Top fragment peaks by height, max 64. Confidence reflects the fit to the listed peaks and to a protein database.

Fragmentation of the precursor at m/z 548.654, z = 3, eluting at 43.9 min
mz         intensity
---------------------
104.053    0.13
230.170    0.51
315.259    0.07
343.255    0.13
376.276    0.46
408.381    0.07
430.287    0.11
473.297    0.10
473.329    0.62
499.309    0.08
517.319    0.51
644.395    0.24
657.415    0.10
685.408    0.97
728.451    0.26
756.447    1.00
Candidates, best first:
1) (tmt)-LSSPAAIMGNPK(tmt)	0.99
Theoretical neutral mass: 1642.9482 Da
Explained intensity: 97%
Bond coverage: 8 of 11
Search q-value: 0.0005
Annotation:
| m/z | ion |
|---|---|
| 756.447 | b6 |
| 685.408 | b5 |
| 473.329 | y2 |
| 517.319 | b3 |
| 230.170 | whole tag |
| 376.276 | y1 |
| 728.451 | a6 |
| 644.395 | y4 |
| 343.255 | b1 |
| 104.053 | M immonium |
| 430.287 | b2 |
| 657.415 | a5 |
| 499.309 | b3-H2O |
| 315.259 | a1 |

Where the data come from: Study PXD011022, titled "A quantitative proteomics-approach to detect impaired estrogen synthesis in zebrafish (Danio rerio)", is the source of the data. Sample organism: Danio rerio. The sample: material: liver; time: 21 days exposure. Proteins were cut into peptides with trypsin. The instrument used was Q Exactive.